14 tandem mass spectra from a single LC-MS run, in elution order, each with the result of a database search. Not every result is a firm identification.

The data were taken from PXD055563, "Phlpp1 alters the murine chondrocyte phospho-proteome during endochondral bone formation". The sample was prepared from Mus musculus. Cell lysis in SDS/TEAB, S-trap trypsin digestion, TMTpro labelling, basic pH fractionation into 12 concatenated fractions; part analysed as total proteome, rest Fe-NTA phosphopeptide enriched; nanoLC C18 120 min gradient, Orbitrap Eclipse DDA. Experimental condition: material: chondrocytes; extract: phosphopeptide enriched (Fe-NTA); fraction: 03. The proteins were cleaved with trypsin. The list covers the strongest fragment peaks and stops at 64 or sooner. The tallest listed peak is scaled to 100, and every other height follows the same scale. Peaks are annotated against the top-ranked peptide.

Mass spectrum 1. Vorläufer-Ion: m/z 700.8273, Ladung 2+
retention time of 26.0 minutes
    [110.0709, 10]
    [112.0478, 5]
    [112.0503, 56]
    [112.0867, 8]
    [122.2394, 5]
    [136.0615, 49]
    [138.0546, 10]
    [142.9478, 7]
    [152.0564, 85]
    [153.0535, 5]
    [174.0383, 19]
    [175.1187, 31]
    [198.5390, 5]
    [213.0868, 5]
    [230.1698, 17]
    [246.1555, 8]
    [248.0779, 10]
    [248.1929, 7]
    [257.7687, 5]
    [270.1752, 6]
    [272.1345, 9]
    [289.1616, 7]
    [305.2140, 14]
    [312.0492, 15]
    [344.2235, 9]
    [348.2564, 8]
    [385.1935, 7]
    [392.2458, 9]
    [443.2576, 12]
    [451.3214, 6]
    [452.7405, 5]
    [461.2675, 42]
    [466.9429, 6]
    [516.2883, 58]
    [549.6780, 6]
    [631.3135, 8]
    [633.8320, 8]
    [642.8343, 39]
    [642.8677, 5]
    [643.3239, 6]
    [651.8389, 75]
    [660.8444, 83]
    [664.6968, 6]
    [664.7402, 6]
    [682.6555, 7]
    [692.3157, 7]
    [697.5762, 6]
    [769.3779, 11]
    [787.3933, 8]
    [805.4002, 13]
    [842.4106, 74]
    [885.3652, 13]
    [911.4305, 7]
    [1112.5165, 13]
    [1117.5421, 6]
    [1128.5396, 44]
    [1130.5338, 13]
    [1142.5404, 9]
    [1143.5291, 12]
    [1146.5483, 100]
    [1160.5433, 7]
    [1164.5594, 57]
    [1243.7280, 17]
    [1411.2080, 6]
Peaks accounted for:
y1: 175.1187
y2: 289.1616
y4: 516.2883
y5: 631.3135
y7: 842.4106
b1: 392.2458
b5: 885.3652
y2-17: 272.1345
y8-98: 911.4305
b2-98: 461.2675
b5-98: 787.3933
parent-98^2: 651.8389
parent-17^2: 692.3157
immonium R-17: 112.0867
cleaved tag: 305.2140
Peptide candidates:
- [TMTpro]-SS[Phospho]PNDVQNR | confident

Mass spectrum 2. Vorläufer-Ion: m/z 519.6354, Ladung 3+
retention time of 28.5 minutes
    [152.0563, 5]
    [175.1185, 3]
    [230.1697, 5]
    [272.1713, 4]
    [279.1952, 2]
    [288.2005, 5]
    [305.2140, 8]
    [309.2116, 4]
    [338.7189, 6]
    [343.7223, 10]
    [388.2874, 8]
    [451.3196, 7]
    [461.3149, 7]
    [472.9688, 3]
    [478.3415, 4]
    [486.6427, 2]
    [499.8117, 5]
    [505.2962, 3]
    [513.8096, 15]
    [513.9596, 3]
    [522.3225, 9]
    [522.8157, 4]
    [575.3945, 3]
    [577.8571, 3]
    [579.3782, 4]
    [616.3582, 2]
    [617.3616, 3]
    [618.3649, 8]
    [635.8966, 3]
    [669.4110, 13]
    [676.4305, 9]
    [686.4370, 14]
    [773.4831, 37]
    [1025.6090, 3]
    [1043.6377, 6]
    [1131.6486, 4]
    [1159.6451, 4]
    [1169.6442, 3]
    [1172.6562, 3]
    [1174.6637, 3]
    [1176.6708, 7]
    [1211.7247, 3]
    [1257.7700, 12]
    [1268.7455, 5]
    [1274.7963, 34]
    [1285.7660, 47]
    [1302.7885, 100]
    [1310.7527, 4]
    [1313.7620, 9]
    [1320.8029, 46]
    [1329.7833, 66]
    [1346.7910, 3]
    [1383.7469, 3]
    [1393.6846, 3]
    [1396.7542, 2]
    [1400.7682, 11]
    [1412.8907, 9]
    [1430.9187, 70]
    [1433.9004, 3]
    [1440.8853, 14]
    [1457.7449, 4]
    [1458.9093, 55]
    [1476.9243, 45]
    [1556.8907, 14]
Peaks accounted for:
y1: 451.3196
y2: 579.3782
y3: 676.4305
y3^2: 338.7189
y4: 773.4831
b1: 461.3149
b2^2: 309.2116
y6-98^2: 499.8117
b3-98: 686.4370
b3-98^2: 343.7223
parent-17^3: 513.9596
parent: 1556.8907
cleaved tag: 305.2140
Peptide candidates:
- [TMTpro]-RRS[Phospho]PPQK[TMTpro] | probable

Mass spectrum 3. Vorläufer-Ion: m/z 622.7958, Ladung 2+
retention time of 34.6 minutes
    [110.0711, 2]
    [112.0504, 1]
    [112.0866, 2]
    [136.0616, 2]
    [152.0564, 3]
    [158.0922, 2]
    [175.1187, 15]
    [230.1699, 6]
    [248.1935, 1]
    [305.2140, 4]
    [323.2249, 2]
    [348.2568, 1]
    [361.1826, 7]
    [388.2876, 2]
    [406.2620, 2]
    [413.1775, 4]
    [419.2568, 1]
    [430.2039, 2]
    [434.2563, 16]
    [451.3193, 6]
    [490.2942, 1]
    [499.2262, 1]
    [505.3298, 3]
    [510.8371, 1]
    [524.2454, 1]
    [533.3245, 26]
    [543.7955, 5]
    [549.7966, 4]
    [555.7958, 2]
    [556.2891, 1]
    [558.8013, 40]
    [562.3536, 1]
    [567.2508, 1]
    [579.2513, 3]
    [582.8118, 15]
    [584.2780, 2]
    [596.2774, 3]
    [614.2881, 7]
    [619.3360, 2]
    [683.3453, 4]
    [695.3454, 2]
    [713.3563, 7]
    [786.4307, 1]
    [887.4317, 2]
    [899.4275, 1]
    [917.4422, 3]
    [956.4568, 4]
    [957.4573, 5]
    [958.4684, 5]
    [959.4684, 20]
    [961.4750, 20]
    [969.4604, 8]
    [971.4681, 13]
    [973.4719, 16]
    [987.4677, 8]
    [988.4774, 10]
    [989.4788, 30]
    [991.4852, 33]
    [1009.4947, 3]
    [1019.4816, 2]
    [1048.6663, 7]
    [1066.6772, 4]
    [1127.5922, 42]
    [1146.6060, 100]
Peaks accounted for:
y1: 175.1187
y3: 361.1826
b1: 434.2563
b2: 533.3245
y1-17: 158.0922
y4-98: 430.2039
y7-98: 713.3563
b5-98: 786.4307
a1: 406.2620
a2: 505.3298
parent-17^2: 614.2881
immonium R-17: 112.0866
cleaved tag: 305.2140
Peptide candidates:
- [TMTpro]-EVPSS[Phospho]GER | likely
- [TMTpro]-EVPS[Phospho]SGER | unlikely

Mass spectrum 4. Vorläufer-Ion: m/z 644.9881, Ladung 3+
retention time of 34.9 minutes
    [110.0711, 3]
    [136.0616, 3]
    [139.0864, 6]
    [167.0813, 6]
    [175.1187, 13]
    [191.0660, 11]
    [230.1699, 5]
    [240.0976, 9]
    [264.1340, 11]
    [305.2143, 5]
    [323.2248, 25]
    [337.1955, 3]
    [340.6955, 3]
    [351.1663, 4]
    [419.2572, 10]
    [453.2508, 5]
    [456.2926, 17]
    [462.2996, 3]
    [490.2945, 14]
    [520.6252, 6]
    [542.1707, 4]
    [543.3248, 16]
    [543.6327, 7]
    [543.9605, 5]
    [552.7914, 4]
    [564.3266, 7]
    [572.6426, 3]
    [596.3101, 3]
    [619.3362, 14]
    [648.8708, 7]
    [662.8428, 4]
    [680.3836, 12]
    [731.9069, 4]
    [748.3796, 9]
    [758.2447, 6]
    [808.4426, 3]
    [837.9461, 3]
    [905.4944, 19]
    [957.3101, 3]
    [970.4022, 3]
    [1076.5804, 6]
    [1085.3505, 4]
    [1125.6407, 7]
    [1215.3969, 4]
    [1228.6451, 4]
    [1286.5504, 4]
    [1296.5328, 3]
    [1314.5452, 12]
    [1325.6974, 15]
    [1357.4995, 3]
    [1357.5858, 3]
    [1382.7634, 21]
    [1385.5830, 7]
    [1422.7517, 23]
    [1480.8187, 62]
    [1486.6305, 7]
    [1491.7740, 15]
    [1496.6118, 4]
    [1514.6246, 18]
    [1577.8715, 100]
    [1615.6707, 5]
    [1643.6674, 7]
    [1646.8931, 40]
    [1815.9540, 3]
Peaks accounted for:
y1: 175.1187
y4: 456.2926
y5: 543.3248
y6: 680.3836
y6^2: 340.6955
y7: 808.4426
y8: 905.4944
y8^2: 453.2508
immonium H: 110.0711
cleaved tag: 305.2143
Peptide candidates:
- [TMTpro]-TSSPPSS[Phospho]PQHSPALR | possible
- [TMTpro]-TSS[Phospho]PPSSPQHSPALR | unlikely
- [TMTpro]-TS[Phospho]SPPSSPQHSPALR | unlikely
- [TMTpro]-TSSPPS[Phospho]SPQHSPALR | unlikely

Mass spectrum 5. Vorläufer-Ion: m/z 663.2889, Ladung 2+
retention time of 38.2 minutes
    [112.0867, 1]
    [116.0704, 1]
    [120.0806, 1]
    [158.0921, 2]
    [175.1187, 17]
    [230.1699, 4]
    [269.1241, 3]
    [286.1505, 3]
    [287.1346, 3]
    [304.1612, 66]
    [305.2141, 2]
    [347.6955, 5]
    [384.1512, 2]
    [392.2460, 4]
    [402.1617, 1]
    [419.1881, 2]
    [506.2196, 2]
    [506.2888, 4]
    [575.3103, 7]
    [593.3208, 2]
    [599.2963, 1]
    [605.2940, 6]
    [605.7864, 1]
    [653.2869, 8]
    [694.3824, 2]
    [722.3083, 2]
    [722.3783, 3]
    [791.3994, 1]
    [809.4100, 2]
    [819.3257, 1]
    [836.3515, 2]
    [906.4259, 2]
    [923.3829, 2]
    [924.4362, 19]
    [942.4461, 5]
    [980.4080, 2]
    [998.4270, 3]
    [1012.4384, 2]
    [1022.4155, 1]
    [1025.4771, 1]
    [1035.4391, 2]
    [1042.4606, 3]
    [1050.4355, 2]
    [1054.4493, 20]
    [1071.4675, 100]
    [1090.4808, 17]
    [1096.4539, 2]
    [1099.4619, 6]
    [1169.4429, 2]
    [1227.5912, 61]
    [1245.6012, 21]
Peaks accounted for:
y1: 175.1187
y2: 304.1612
y3: 419.1881
y4: 506.2196
y5: 653.2869
b1: 392.2460
b2: 506.2888
b6: 1022.4155
y1-17: 158.0921
y2-18: 286.1505
y2-17: 287.1346
y3-17: 402.1617
y6-98: 722.3083
y7-98: 836.3515
b3-98: 575.3103
b4-98: 722.3783
b5-98: 809.4100
b6-98: 924.4362
immonium R-17: 112.0867
immonium F: 120.0806
cleaved tag: 305.2141
Peptide candidates:
- [TMTpro]-SNS[Phospho]FSDER | confident

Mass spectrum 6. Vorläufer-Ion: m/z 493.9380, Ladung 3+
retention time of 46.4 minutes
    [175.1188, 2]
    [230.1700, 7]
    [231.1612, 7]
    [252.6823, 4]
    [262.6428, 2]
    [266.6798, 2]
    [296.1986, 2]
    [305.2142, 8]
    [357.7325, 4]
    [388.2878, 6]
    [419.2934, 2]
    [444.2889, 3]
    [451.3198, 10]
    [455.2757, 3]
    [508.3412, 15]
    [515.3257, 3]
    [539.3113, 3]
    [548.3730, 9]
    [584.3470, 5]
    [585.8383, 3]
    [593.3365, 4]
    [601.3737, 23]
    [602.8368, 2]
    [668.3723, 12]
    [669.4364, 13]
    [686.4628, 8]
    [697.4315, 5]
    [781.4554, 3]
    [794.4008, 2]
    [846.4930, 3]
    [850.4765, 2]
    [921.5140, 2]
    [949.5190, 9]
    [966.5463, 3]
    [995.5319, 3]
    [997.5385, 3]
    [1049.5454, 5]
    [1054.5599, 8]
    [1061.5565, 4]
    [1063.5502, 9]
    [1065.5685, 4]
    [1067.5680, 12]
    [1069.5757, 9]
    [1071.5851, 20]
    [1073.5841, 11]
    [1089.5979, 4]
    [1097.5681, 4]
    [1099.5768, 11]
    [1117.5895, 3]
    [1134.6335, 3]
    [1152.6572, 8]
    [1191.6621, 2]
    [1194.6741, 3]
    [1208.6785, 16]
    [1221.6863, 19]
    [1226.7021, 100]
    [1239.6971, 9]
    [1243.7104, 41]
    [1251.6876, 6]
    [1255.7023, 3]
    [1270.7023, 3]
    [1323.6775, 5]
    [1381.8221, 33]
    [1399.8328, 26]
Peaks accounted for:
y1: 451.3198
y2: 508.3412
y3: 668.3723
y4: 781.4554
b1^2: 231.1612
b2^2: 266.6798
y5-98: 850.4765
y6-98: 921.5140
b2-17: 515.3257
b3-98: 601.3737
b4-98^2: 357.7325
cleaved tag: 305.2142
Peptide candidates:
- [TMTpro]-RAS[Phospho]LC[Carbamidomethyl]GK[TMTpro] | probable

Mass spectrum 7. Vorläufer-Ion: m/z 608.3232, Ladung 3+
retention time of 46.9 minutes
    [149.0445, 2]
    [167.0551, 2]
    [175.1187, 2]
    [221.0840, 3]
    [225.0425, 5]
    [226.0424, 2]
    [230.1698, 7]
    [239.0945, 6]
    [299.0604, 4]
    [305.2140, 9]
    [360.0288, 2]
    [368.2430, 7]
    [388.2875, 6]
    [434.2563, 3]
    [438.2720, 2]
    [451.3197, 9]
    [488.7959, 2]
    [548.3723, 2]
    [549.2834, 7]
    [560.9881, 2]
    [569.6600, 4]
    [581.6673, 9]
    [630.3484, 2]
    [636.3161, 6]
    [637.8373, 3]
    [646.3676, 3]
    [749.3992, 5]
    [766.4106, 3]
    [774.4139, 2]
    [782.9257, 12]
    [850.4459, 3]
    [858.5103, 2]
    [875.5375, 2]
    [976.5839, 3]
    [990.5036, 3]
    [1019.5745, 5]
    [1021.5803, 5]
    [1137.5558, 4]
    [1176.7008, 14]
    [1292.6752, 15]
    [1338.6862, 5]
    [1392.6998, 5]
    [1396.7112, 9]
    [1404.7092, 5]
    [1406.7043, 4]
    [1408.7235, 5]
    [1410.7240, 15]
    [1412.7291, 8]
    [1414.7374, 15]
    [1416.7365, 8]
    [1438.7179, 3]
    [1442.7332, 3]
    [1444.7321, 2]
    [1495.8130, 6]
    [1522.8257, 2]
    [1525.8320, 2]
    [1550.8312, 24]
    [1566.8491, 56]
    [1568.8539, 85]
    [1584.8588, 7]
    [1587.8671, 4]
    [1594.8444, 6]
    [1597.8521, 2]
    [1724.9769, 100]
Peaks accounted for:
y1: 451.3197
y3^2: 368.2430
y8^2: 637.8373
b1: 434.2563
b2: 549.2834
b3: 636.3161
b4: 749.3992
b5: 850.4459
y5-98: 875.5375
y5-98^2: 438.2720
y6-98: 976.5839
y6-98^2: 488.7959
y8-98: 1176.7008
y9-98^2: 646.3676
b7-98: 990.5036
cleaved tag: 305.2140
Peptide candidates:
- [TMTpro]-EDSLTAS[Phospho]QRK[TMTpro] | probable

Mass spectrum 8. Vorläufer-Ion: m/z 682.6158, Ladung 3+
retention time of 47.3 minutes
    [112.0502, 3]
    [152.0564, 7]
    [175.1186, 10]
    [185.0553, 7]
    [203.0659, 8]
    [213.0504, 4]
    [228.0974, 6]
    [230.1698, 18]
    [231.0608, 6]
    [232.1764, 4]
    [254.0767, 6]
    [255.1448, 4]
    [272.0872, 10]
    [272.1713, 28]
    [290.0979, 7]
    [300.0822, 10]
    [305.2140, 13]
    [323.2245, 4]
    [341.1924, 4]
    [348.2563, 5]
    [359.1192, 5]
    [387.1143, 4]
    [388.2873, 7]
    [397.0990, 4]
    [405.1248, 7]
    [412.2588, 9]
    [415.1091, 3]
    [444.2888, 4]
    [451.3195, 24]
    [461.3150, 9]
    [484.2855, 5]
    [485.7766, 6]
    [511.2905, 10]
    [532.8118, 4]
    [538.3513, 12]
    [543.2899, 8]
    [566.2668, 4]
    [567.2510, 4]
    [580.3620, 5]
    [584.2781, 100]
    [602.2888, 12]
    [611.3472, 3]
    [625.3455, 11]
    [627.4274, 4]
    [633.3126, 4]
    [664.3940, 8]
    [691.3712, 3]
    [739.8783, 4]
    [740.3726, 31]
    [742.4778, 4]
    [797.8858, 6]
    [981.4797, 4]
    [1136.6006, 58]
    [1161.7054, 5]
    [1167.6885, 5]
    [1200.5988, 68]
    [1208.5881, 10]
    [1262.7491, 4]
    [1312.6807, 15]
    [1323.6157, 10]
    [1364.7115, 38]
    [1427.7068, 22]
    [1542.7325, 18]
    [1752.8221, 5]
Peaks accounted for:
b1: 461.3150
b5^2: 412.2588
b6^2: 485.7766
b7^2: 543.2899
b8: 1200.5988
y2-18: 203.0659
y3-98: 290.0979
y4-98: 405.1248
b8-64: 1136.6006
b10-64: 1364.7115
a3: 627.4274
cleaved tag: 305.2140
Peptide candidates:
- [TMTpro]-RPPPAM[Oxidation]DDLDDDS[Phospho]DS | possible
- [TMTpro]-RPPPAM[Oxidation]DDLDDDSDS[Phospho] | unlikely

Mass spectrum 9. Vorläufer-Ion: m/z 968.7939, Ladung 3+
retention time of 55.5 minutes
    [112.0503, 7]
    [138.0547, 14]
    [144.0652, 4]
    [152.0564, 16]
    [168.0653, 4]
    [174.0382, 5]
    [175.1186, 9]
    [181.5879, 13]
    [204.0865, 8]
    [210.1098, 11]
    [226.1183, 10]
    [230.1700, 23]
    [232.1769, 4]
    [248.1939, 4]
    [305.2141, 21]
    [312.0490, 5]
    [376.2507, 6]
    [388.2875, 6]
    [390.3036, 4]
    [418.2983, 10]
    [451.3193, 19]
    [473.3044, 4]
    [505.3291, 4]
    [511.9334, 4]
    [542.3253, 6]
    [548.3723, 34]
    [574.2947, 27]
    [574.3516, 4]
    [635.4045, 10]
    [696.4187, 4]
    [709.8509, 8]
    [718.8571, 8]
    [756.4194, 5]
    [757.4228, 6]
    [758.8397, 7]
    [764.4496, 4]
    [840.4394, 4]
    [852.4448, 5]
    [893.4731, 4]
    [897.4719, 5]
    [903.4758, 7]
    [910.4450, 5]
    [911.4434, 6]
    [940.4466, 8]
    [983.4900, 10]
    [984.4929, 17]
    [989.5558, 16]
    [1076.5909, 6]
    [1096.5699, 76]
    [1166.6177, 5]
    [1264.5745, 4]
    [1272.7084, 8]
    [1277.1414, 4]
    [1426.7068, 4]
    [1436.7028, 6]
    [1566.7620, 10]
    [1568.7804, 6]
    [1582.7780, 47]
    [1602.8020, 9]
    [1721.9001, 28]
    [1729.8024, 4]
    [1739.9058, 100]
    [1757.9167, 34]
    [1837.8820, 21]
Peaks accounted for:
y1: 451.3193
y2: 548.3723
y3: 635.4045
y4: 764.4496
y6: 989.5558
y7: 1076.5909
y9: 1272.7084
b1: 376.2507
b8-98: 1096.5699
cleaved tag: 305.2141
Peptide candidates:
- [TMTpro]-ASSSYRGT[Phospho]PSSS[Phospho]PVSPQESPK[TMTpro] | unlikely
- [TMTpro]-AS[Phospho]SSYRGTPSSS[Phospho]PVSPQESPK[TMTpro] | unlikely
- [TMTpro]-ASS[Phospho]SYRGTPSSS[Phospho]PVSPQESPK[TMTpro] | unlikely
- [TMTpro]-ASSS[Phospho]YRGTPSSS[Phospho]PVSPQESPK[TMTpro] | unlikely

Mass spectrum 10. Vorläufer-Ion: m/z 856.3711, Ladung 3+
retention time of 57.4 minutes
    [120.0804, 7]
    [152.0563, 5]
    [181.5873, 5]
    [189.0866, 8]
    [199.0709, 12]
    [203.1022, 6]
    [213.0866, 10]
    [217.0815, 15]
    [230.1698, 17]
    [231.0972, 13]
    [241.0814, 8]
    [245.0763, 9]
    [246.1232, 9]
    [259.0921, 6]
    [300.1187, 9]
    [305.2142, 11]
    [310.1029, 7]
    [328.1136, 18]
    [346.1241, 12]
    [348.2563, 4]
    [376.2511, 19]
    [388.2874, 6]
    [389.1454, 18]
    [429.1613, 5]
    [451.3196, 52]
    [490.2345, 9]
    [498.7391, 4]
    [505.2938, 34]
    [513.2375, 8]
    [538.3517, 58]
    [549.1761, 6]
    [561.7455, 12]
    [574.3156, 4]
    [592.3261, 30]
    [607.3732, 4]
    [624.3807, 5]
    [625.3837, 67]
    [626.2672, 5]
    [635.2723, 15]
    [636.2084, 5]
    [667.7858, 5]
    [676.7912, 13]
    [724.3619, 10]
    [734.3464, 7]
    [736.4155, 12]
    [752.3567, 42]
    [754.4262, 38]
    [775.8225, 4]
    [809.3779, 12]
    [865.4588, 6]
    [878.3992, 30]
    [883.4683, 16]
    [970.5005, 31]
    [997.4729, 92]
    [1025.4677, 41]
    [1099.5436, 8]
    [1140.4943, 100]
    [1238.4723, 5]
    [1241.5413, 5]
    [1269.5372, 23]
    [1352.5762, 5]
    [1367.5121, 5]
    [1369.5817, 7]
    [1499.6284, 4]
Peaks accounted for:
y1: 451.3196
y2: 538.3517
y3: 625.3837
y4: 754.4262
y5: 883.4683
y6: 970.5005
y7: 1099.5436
b1: 376.2511
b2: 505.2938
b3: 592.3261
b4: 752.3567
b5: 809.3779
b8: 1238.4723
b9: 1367.5121
y3-18: 607.3732
y4-18: 736.4155
y5-18: 865.4588
b3-18: 574.3156
b4-18: 734.3464
b6-98: 878.3992
b7-98: 1025.4677
b8-98: 1140.4943
b9-98: 1269.5372
b11-98: 1499.6284
a1: 348.2563
a4: 724.3619
internal-ES-28: 189.0866
internal-ES-18: 199.0709
internal-ET-28: 203.1022
internal-ET-18: 213.0866
internal-ES: 217.0815
internal-ET: 231.0972
internal-EE-18: 241.0814
internal-DE: 245.0763
internal-EE: 259.0921
internal-DET-18: 328.1136
internal-DET: 346.1241
immonium F: 120.0804
cleaved tag: 305.2142
Peptide candidates:
- [TMTpro]-AESC[Carbamidomethyl]GS[Phospho]FDETESEESSK[TMTpro] | confident

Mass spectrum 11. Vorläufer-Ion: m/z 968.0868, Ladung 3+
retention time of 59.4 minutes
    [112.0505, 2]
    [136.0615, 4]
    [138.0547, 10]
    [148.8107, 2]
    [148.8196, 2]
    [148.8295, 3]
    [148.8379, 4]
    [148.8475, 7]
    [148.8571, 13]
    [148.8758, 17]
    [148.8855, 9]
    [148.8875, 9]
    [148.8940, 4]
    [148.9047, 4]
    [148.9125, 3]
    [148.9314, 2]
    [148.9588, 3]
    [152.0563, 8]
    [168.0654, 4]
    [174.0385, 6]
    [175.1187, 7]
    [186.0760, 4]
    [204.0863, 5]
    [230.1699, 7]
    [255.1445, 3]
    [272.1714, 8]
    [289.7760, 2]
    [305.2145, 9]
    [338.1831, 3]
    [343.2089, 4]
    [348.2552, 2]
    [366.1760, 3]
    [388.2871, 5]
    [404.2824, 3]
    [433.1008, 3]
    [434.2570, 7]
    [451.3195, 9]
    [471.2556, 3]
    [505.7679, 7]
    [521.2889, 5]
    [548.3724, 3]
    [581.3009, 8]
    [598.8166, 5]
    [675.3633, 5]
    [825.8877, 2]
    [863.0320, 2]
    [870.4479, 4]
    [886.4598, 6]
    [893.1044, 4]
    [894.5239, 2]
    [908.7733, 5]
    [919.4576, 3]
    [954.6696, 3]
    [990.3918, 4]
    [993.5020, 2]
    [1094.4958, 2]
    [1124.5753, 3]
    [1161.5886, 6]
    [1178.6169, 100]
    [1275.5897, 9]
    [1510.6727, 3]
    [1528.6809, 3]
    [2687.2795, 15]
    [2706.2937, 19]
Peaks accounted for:
y1: 175.1187
y2: 272.1714
y7^2: 471.2556
b1: 434.2570
b2: 521.2889
b4: 675.3633
b7: 886.4598
y2-17: 255.1445
y8-98^2: 505.7679
y10-98: 1178.6169
b14-98: 1528.6809
internal-PGPGG: 366.1760
cleaved tag: 305.2145
Peptide candidates:
- [TMTpro]-ESPGPGGS[Phospho]SGGQEDPAS[Phospho]QQWARPR | possible
- [TMTpro]-ESPGPGGSS[Phospho]GGQEDPAS[Phospho]QQWARPR | possible

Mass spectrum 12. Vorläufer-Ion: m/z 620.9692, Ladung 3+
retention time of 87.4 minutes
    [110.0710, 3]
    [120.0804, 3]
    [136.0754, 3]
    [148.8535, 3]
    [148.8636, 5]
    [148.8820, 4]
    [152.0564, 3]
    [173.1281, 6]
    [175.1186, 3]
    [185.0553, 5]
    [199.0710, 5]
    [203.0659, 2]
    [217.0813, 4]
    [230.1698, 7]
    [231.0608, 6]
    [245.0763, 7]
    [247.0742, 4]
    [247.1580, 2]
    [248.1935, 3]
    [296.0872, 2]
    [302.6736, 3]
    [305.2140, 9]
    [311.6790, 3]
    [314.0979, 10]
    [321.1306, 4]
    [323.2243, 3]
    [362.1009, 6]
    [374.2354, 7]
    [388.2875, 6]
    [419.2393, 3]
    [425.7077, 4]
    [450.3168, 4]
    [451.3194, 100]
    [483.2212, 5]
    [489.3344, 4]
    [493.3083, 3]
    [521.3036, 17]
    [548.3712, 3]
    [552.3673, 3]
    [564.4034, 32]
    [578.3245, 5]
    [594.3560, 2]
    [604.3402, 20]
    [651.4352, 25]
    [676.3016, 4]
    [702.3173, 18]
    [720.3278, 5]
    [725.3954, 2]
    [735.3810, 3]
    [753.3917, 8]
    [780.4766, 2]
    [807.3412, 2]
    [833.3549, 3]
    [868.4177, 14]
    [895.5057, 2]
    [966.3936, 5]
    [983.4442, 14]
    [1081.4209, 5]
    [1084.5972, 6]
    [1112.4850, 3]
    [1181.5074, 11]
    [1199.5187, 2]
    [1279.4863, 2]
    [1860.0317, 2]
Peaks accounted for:
y1: 451.3194
y2: 564.4034
y3: 651.4352
y4: 780.4766
y5: 895.5057
b3: 720.3278
b5: 966.3936
b6: 1081.4209
b2-98: 521.3036
b3-18: 702.3173
b4-98: 753.3917
b4-18: 833.3549
b5-98: 868.4177
b6-98: 983.4442
b7-98: 1112.4850
b8-98: 1199.5187
b8-18: 1279.4863
internal-ES-18: 199.0710
internal-DD-28: 203.0659
internal-ES: 217.0813
internal-DD: 231.0608
internal-DE: 245.0763
internal-MD: 247.0742
internal-MDD: 362.1009
immonium F: 120.0804
cleaved tag: 305.2140
Peptide candidates:
- [TMTpro]-S[Phospho]FTMDDESLK[TMTpro] | confident

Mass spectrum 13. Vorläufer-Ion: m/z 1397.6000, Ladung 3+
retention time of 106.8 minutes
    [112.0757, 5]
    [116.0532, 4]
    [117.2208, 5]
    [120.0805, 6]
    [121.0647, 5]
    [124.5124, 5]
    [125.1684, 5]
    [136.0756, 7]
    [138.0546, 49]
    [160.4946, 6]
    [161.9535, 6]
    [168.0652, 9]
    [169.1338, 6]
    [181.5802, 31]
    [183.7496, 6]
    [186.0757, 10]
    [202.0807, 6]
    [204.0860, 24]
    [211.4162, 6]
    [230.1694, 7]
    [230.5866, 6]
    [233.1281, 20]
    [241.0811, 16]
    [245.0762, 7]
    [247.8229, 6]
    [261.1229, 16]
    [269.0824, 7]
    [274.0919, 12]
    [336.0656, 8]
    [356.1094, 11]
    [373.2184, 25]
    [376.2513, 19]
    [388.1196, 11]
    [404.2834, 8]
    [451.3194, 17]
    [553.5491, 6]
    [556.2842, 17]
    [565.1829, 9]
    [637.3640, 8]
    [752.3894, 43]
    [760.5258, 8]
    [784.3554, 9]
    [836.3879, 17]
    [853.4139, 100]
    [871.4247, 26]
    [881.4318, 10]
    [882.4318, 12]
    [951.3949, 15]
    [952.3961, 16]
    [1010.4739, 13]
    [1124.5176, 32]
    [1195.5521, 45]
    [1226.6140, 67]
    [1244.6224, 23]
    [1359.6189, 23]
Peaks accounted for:
y3: 373.2184
y8: 951.3949
b1: 376.2513
b3: 637.3640
b4: 752.3894
b5: 881.4318
b6: 1010.4739
b7: 1124.5176
b8: 1195.5521
y5-98: 556.2842
y8-98: 853.4139
y11-98: 1226.6140
internal-SN: 202.0807
internal-PY-28: 233.1281
internal-DE: 245.0762
internal-PY: 261.1229
immonium F: 120.0805
immonium Y: 136.0756
y8 M+1: 952.3961
Peptide candidates:
- [TMTpro]-ANFDEENAYFEDEEEDSSNVDLPYIPAENS[Phospho]PTR | probable

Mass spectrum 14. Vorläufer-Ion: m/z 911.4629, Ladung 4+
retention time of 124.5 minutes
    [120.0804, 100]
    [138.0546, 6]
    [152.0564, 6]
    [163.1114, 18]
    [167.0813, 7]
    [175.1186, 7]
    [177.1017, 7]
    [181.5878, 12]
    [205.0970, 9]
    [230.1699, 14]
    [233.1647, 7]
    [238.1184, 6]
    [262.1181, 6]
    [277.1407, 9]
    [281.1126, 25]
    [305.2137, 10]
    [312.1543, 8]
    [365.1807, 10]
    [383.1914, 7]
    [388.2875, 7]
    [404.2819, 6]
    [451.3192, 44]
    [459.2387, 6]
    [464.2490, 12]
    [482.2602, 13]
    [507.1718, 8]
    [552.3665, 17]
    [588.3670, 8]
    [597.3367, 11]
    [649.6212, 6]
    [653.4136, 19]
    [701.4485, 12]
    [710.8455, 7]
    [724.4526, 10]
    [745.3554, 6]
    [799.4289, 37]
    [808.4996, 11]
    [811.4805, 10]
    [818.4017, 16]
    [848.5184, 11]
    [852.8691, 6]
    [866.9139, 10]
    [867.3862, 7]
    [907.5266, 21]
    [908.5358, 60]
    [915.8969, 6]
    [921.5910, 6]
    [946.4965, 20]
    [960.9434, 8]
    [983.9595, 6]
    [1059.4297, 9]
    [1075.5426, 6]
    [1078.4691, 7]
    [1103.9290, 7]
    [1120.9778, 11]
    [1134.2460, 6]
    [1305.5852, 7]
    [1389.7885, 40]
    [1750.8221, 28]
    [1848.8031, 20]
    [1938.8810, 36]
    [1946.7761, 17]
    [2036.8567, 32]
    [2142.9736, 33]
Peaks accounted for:
y1: 451.3192
y2: 552.3665
y3: 653.4136
y4: 724.4526
y5: 811.4805
y6: 908.5358
y11: 1389.7885
b4: 799.4289
b5: 946.4965
b6: 1075.5426
b8: 1305.5852
b3-98: 588.3670
b4-98: 701.4485
b5-98: 848.5184
internal-FG-28: 177.1017
internal-FG: 205.0970
internal-PPTS: 383.1914
internal-PPTSV: 482.2602
internal-FEDD: 507.1718
immonium F: 120.0804
cleaved tag: 305.2137
Peptide candidates:
- [TMTpro]-TS[Phospho]LLFEDDAESGSSLFGLPPTSVPSATTK[TMTpro] | likely
- [TMTpro]-T[Phospho]SLLFEDDAESGSSLFGLPPTSVPSATTK[TMTpro] | unlikely